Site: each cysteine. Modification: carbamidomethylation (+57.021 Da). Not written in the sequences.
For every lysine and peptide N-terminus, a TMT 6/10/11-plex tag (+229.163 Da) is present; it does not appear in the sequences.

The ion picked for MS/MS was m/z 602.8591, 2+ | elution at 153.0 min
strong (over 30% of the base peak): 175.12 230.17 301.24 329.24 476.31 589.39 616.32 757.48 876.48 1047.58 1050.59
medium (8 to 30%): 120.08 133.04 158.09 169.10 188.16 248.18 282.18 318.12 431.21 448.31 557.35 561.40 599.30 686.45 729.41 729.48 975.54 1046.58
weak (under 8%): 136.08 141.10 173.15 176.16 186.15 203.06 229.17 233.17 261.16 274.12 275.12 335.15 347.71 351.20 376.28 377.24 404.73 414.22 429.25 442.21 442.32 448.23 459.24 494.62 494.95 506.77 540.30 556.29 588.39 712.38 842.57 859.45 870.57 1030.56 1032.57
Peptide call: VFLPALCR
Probability correct: 99%
Theoretical neutral mass: 1203.7001 Da; Protein match: Large ribosomal subunit protein eL8 (RPL7A, P62424); Residues: 168-175; Protein's organism: Homo sapiens; Precursor neutral mass: 1203.704 Da; Peptide ends: one end was not made by the enzyme; Order not fixed by the main ion series: none
Identified fragments: 175.12 y1, 335.15 y2, 448.23 y3, 616.32 y5, 729.41 y6, 876.48 y7, 329.24 b1, 476.31 b2, 589.39 b3, 686.45 b4, 757.48 b5, 870.57 b6, 158.09 y1-NH3, 318.12 y2-NH3, 431.21 y3-NH3, 599.30 y5-NH3, 712.38 y6-NH3, 859.45 y7-NH3, 301.24 a1, 448.31 a2, 561.40 a3, 842.57 a6, 141.10 internal PA-CO, 169.10 internal PA, 233.17 internal FL-CO, 261.16 internal FL, 274.12 internal LC, 282.18 internal LPA, 429.25 internal FLPA, 442.21 internal PALC, 120.08 Imm-F, 133.04 Imm-C(cam), 230.17 intact tag

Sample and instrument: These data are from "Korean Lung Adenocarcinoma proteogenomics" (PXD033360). Origin (species): Homo sapiens. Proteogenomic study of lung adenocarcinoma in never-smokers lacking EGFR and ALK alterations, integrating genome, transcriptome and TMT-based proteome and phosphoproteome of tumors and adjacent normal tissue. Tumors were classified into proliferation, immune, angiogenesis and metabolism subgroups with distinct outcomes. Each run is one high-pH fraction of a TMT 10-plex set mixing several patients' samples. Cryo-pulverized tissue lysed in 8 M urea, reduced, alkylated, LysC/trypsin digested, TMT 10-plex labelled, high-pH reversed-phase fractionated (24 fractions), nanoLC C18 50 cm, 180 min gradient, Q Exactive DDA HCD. Sample details: material: lung tissue; clinical group: never-smoker lung adenocarcinoma without EGFR or ALK alteration; extract: tryptic peptides, high-pH reversed-phase fraction, global proteome; fraction: 6. Protease: trypsin. MS instrument: Q Exactive | fragmentation: HCD.